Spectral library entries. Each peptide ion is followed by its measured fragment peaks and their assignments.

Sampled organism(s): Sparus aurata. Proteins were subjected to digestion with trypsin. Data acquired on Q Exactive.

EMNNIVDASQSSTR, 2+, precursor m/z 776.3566
    (110.071,7)
    (110.502,5)
    (115.086,3)
    (120.080,5)
    (129.065,3)
    (129.102,15)
    (130.086,5)
    (130.097,3)
    (136.075,4)
    (143.081,4)
    (144.330,4)
    (147.112,12)
    (155.081,4)
    (158.092,4) <y1-NH3+>
    (167.081,12)
    (173.091,6)
    (175.118,17) <y1+>
    (183.112,3)
    (184.071,5)
    (185.091,6)
    (185.164,3)
    (196.445,3)
    (196.453,3)
    (197.127,3)
    (200.138,4) <int(NI-CO)>
    (201.086,3)
    (201.097,5) <int(NN-CO)>
    (201.122,3)
    (212.065,5)
    (213.086,4)
    (215.084,5)
    (226.118,3)
    (228.133,4) <int(NI)>
    (229.092,17) <int(NN)>
    (233.094,11) <a2+>
    (240.096,3)
    (243.079,7) <b2-H2O+>
    (246.090,5) <int(MN)>
    (258.144,3)
    (260.196,3)
    (261.089,6) <b2+>
    (271.139,3)
    (282.886,4)
    (288.202,4)
    (297.155,4)
    (342.176,7) <int(NNI)>
    (357.121,13) <b3-H2O+>
    (360.132,6) <int(MNN)>
    (363.197,4) <y3+>
    (375.131,7) <b3+>
    (408.132,3)
    (417.175,9)
    (418.136,5)
    (426.143,13)
    (442.014,5)
    (443.169,5)
    (444.153,5)
    (450.229,8) <y4+>
    (454.138,7)
    (461.179,4) <a4+>
    (471.164,9) <b4-H2O+>
    (472.149,8) <b4-NH3+>
    (489.173,10) <b4+>
    (498.231,3)
    (516.244,5)
    (522.201,6)
    (539.226,4)
    (540.211,5)
    (557.236,4)
    (574.262,5) <a5+>
    (578.286,9) <y5+>
    (584.246,12) <b5-H2O+>
    (585.236,4) <b5-NH3+>
    (602.260,8) <b5+>
    (603.262,8)
    (603.764,14)
    (632.297,7)
    (648.304,3)
    (665.318,22) <y6+>
    (712.430,11)
    (715.334,3)
    (731.365,4)
    (736.355,34) <y7+>
    (743.343,3)
    (785.826,4)
    (834.359,4) <y8-NH3+>
    (851.381,68) <y8+>
    (932.440,4) <y9-H2O+>
    (933.434,4)
    (947.454,5)
    (949.471,3)
    (950.449,100) <y9+>
    (960.434,12)
    (1063.534,17) <y10+>
    (1073.520,3)
    (1075.516,12)
    (1174.584,4)
    (1177.572,10) <y11+>
    (1187.594,3)
    (1291.619,7) <y12+>
Estimated confidence: 0.99

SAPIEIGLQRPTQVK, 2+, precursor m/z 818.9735
    (115.086,9)
    (119.781,5)
    (120.080,17)
    (126.054,6)
    (129.102,28) <y1-H2O+>
    (130.085,13) <y1-NH3+>
    (136.075,35)
    (141.101,7)
    (144.332,8)
    (145.651,6)
    (147.112,16) <y1+>
    (155.080,7)
    (169.096,9)
    (171.111,7)
    (175.118,38)
    (183.148,21)
    (185.090,7)
    (187.143,10)
    (193.609,6)
    (196.452,10)
    (196.459,7)
    (197.127,8)
    (200.101,8)
    (201.122,12)
    (211.142,17)
    (212.102,6)
    (215.138,6)
    (226.117,6)
    (227.101,7)
    (240.097,6)
    (246.180,11) <y2+>
    (256.127,11) <b3+>
    (258.105,5)
    (267.114,10)
    (267.535,6)
    (282.890,9)
    (282.903,8)
    (284.121,10)
    (284.140,5)
    (299.060,6)
    (340.183,29) <int(PIE)>
    (376.196,10)
    (383.208,11)
    (399.450,6)
    (411.204,7)
    (426.163,27)
    (442.012,12)
    (442.041,12)
    (510.214,7)
    (513.211,10)
    (536.872,8)
    (556.285,100)
    (570.848,10)
    (572.335,9) <y5+>
    (731.426,6) <y13-NH3++>
    (739.934,70) <y13++>
    (785.855,9)
    (844.311,8)
    (856.496,10) <y7+>
    (925.623,7)
    (969.578,8) <y8+>
    (1026.595,45) <y9+>
    (1139.680,16) <y10+>
    (1241.248,7)
    (1268.720,21) <y11+>
Estimated confidence: 0.99

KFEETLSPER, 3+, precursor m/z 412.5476
    (86.097,100) <immonium L/I>
    (87.055,3)
    (88.039,6)
    (91.054,2)
    (101.071,4)
    (101.107,2) <a1+>
    (102.055,9) <immonium E>
    (104.053,3)
    (110.071,17)
    (112.087,3) <immonium R-NH3>
    (115.086,3)
    (116.070,3)
    (120.080,27) <immonium F>
    (127.086,2)
    (129.065,3)
    (129.102,34)
    (130.086,10)
    (131.081,4)
    (133.042,2)
    (136.075,56)
    (141.065,2)
    (143.117,2)
    (147.043,4)
    (147.112,15)
    (156.076,7)
    (157.096,3)
    (157.133,10)
    (158.092,3) <y1-NH3+>
    (159.076,6)
    (159.112,3)
    (167.117,2)
    (171.148,3)
    (173.128,3)
    (175.118,24) <y1+>
    (181.096,9)
    (183.148,2)
    (185.091,3)
    (185.127,9)
    (185.164,5)
    (186.086,2)
    (197.127,4)
    (201.110,12) <y3++>
    (201.122,5)
    (215.138,4)
    (226.153,4)
    (227.101,2)
    (229.117,2)
    (230.148,2)
    (233.091,2)
    (234.143,2)
    (235.117,2)
    (235.143,4)
    (240.133,2)
    (244.128,2)
    (244.164,2)
    (244.625,2) <y4++>
    (248.159,8)
    (249.122,2)
    (250.117,9)
    (257.159,2)
    (258.143,2)
    (260.195,2)
    (275.101,2)
    (276.168,2) <b2+>
    (277.117,3)
    (292.127,6)
    (294.179,3)
    (304.159,5) <y2+>
    (333.185,2)
    (347.226,3)
    (366.212,4)
    (373.217,2)
    (384.185,3) <y3-NH3+>
    (401.212,29) <y3+>
    (402.163,3)
    (405.211,2) <b3+>
    (409.199,3)
    (417.212,2)
    (418.264,4)
    (448.253,6)
    (451.263,3)
    (488.244,26) <y4+>
    (531.348,9)
    (534.253,3) <b4+>
    (545.307,7)
    (546.236,4)
    (561.296,3)
    (566.291,6)
    (591.358,2)
    (601.327,3) <y5+>
    (617.290,8) <b5-H2O+>
    (625.317,2)
    (635.298,6) <b5+>
    (639.334,3)
    (642.378,5)
    (659.404,2)
    (665.357,2)
    (680.329,2)
    (748.383,2) <b6+>
    (835.444,3)
Estimated confidence: 0.99

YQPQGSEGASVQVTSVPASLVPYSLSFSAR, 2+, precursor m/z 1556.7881
    (226.117,10) <int(QP)>
    (246.154,3) <y2+>
    (282.887,2)
    (283.138,6) <int(PQG)>
    (292.127,8) <b2+>
    (333.186,4) <y3+>
    (352.159,2)
    (366.137,2)
    (369.210,2) <int(PASL)>
    (370.169,4) <int(PQGS)>
    (394.170,2)
    (442.014,3)
    (463.190,3)
    (480.253,4) <y4+>
    (481.200,3)
    (499.211,8) <int(PQGSE)>
    (556.233,3) <int(PQGSEG)>
    (567.285,8) <y5+>
    (592.237,2)
    (599.275,3)
    (609.261,3)
    (627.268,9)
    (680.368,4) <y6+>
    (696.291,4)
    (714.302,5)
    (724.319,2)
    (767.400,5) <y7+>
    (785.372,2)
    (785.809,3)
    (790.330,2) <b7+>
    (795.354,9)
    (813.366,6)
    (918.384,6) <b9+>
    (923.411,2)
    (924.402,2)
    (930.456,3) <y8+>
    (941.425,8)
    (1009.501,2) <y9-H2O+>
    (1010.492,2) <y9-NH3+>
    (1022.479,3)
    (1027.512,85) <y9+>
    (1040.492,7)
    (1086.478,4) <b11-H2O+>
    (1104.491,4) <b11+>
    (1123.531,3)
    (1126.581,12) <y10+>
    (1141.541,5)
    (1210.564,2)
    (1213.573,2)
    (1229.573,3)
    (1232.547,4) <b12+>
    (1239.664,5) <y11+>
    (1309.633,10)
    (1310.627,11)
    (1314.601,2)
    (1315.597,2)
    (1326.697,6) <y12+>
    (1327.682,5)
    (1328.646,3)
    (1331.615,3) <b13+>
    (1332.626,3) <b13+ iso1>
    (1394.194,2)
    (1397.735,2) <y13+>
    (1398.728,3)
    (1402.707,3) <y28-NH3++>
    (1411.213,8) <y28++>
    (1411.713,17) <y28++ iso1>
    (1432.662,2) <b14+>
    (1476.768,2) <y14-H2O+>
    (1494.783,100) <y14+>
    (1502.689,2)
    (1582.742,2)
    (1583.737,4)
    (1593.854,7) <y15+>
    (1594.858,9) <y15+ iso1>
    (1600.735,4) <b16-H2O+>
    (1601.747,6) <b16-NH3+>
    (1618.759,5) <b16+>
    (1619.760,5) <b16+ iso1>
    (1680.883,14) <y16+>
    (1768.085,2)
    (1777.877,2)
    (1781.931,20) <y17+>
    (1794.892,3)
    (1881.003,9) <y18+>
    (1881.996,12) <y18+ iso1>
    (1991.026,2)
    (1993.014,3)
    (2009.053,13) <y19+>
    (2108.121,5) <y20+>
    (2195.156,8) <y21+>
    (2196.165,14) <y21+ iso1>
    (2268.205,3)
    (2323.197,5) <y23+>
    (2453.284,2)
    (2454.249,3)
    (2539.291,2) <y25+>
    (2540.246,2)
    (2597.290,3)
    (2822.416,2)
Estimated confidence: 0.99